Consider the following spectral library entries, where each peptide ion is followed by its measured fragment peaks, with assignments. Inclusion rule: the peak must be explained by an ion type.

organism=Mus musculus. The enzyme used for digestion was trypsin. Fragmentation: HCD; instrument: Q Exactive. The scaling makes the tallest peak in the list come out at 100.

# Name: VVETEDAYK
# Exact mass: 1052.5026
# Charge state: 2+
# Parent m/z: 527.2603
#Mass	intensity (%)	label
74.060	19	T immonium
84.044	36	E-18 immonium
84.081	69	K-17 immonium
102.055	30	E immonium
129.102	80	y1-18
130.086	31	y1-17
136.075	60	Y immonium
147.112	50	y1
171.148	100	a2
199.143	23	b2
310.174	17	y2
381.211	16	y3
726.322	20	y6
855.364	37	y7
$$$$
Confidence: confident